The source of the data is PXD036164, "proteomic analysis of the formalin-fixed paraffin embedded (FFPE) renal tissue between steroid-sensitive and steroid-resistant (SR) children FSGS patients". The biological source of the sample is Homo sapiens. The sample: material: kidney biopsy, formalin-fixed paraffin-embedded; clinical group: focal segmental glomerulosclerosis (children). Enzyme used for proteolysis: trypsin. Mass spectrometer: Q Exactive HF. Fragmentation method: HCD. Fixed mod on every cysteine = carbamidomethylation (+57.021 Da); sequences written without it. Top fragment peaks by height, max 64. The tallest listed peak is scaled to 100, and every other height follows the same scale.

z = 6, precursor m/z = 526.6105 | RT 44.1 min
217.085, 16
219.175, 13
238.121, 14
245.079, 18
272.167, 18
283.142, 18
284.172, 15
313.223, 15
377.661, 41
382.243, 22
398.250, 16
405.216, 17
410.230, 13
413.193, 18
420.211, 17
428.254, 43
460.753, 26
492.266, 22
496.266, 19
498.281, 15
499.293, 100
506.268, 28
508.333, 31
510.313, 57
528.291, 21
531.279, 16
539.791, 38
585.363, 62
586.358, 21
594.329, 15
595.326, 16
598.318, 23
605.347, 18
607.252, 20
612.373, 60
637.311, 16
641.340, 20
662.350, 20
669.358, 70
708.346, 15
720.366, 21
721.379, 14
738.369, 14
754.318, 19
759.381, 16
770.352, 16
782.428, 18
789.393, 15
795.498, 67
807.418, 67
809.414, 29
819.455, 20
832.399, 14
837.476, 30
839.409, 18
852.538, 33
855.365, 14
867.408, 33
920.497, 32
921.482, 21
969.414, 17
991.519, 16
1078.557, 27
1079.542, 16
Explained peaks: 499.293 is b5; 807.418 is y7; 612.373 is b6; 428.254 is b4; 539.791 is y10^2; 920.497 is y8; 1078.557 is y10; 460.753 is y8^2; 492.266 is y4; 720.366 is y6; 496.266 is y9^2; 283.142 is PNA internal; 605.347 is y5; 531.279 is y10-NH3^2; 1079.542 is y20^2; 759.381 is b15-NH3^2; 991.519 is y9; 284.172 is y2; 313.223 is b3; 594.329 is b12-H2O^2; 789.393 is y7-H2O; 238.121 is y4-NH3^2; 832.399 is b16-H2O^2
Possible sequences: {"K[+14.0157]VADALTNAVAHVDDM[+15.9949]PNALSALSDLHAHK": 0.25, "K[+14.0157]VADALTNAVAHVDDMP[+15.9949]NALSALSDLHAHK": 0.10, "something else": 0.65}
Precursor neutral mass: 3153.619 Da